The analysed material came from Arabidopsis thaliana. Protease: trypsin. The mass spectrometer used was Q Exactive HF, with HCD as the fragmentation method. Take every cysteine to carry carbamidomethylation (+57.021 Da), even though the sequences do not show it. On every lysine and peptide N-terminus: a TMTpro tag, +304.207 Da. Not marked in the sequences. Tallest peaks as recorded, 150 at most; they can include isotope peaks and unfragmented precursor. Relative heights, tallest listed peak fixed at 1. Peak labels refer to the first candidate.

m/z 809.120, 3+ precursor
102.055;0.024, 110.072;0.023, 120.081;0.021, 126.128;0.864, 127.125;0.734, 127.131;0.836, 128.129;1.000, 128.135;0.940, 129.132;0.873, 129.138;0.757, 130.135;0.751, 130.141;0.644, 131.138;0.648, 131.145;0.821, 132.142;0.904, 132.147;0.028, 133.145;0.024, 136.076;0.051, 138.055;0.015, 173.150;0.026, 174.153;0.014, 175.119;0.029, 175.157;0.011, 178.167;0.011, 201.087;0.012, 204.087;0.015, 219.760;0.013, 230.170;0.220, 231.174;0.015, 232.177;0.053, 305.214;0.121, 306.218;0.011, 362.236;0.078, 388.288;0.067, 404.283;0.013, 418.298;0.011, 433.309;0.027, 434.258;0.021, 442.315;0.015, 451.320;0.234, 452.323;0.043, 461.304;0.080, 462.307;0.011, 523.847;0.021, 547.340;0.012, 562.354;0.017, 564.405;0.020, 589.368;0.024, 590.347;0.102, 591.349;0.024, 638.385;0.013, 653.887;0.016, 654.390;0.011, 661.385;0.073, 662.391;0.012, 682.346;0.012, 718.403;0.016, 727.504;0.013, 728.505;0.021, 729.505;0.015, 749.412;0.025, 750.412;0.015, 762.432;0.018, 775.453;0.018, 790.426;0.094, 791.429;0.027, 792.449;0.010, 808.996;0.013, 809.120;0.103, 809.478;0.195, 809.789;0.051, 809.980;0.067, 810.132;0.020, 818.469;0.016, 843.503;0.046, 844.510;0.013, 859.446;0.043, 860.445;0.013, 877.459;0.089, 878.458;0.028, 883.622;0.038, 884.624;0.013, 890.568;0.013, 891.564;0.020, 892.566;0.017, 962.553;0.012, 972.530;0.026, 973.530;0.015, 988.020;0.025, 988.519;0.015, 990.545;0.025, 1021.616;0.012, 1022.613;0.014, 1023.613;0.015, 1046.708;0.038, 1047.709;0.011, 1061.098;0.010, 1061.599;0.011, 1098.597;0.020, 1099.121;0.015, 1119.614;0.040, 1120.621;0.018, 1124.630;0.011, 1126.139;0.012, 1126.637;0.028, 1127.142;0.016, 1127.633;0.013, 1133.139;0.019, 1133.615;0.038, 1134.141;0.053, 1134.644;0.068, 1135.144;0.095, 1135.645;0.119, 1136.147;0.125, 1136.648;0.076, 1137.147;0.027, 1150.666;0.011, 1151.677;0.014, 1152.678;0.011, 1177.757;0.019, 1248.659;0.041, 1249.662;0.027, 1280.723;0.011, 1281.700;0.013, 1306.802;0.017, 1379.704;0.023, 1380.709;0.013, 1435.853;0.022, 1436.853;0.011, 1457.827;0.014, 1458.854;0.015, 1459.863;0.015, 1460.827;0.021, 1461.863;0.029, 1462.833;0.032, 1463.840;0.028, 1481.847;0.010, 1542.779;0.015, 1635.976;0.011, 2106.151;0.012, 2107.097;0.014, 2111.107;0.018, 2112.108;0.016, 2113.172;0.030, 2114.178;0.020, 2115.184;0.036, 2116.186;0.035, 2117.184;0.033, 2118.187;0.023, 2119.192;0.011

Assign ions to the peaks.
- reporter ion, 128.129
- reporter ion, 128.135
- reporter ion, 132.142
- reporter ion, 129.132
- reporter ion, 126.128
- reporter ion, 127.131
- reporter ion, 131.145
- reporter ion, 129.138
- reporter ion, 130.135
- reporter ion, 127.125
- reporter ion, 131.138
- reporter ion, 130.141
- y1, 451.320
- tag ion, 305.214
- precursor 3+, 809.120
- b3, 590.347
- b5, 790.426
- b6, 877.459
- b2, 461.304
- b1, 362.236
- b4, 661.385
- imm. Y, 136.076
- b6-H2O, 859.446
- y1 iso1, 452.323
- y2, 883.622
- reporter ion, 132.147
- b6 iso1, 878.458
- a2, 433.309
- b5 iso1, 791.429
- b7-H2O, 972.530
- b7, 990.545
- b12 2+, 988.020
- reporter ion, 133.145
- imm. E, 102.055
- y4 2+, 589.368
- b3 iso1, 591.349
- y3 2+, 523.847
- a5, 762.432
- a3, 562.354
- y6 2+, 718.403
- y5 2+, 653.887
- y8 2+, 818.469
- b12 2+ iso1, 988.519
- y2 2+, 442.315
- b7-H2O iso1, 973.530
- y2 iso1, 884.624
- b6-H2O iso1, 860.445
- b4 iso1, 662.391
- a7, 962.553
- tag ion iso1, 306.218
- y5 2+ iso1, 654.390
- b2 iso1, 462.307

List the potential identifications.
GVEAESIEEMYKK (0.99)

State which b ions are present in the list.
b1, b2, b3, b4, b5, b6, b7 and b12.

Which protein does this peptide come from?
Large ribosomal subunit protein uL18y (RPL5B, P49227), residues 229 to 241 (shared; other genes: 3).

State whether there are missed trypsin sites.
Missed cleavage count: 1; located after K12.

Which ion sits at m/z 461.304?
Peak at m/z 461.304, assigned b2: the first 2 residues (GV), charge 1+.